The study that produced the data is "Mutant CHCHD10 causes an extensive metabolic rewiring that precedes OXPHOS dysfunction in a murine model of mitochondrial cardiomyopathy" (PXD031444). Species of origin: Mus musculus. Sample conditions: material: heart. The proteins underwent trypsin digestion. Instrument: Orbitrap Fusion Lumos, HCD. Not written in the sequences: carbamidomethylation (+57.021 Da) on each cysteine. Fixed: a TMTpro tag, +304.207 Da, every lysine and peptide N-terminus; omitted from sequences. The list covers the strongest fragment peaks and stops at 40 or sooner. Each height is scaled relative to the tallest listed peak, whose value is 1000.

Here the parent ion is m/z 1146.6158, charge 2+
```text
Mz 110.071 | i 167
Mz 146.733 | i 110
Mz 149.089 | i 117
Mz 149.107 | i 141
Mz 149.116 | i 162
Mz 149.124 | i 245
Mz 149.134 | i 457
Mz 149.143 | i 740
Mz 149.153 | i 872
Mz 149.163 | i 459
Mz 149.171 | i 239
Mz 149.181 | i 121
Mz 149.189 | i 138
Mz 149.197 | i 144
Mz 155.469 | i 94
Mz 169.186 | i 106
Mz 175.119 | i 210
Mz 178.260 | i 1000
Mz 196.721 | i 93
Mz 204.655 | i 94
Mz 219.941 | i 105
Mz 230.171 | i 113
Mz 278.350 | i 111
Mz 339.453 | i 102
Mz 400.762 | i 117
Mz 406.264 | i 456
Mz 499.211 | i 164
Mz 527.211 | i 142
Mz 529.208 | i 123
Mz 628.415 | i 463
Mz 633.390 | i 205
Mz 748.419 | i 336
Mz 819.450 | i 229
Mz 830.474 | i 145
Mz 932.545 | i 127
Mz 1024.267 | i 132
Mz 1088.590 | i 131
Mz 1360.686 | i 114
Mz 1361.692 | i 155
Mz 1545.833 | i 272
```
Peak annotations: 628.415 (y6), 406.264 (b1), 748.419 (b4), 819.450 (b5), 175.119 (y1), 633.390 (b3), 830.474 (y8), 1088.590 (b8-H2O), 932.545 (b6)
Candidate peptides: {"TVQDALSSVQESDIAVVAR": "90%"}
Matched intensity: 24% | Residues whose order the peaks leave open: V2-Q3, S7-E11, S12-D13, I14-A18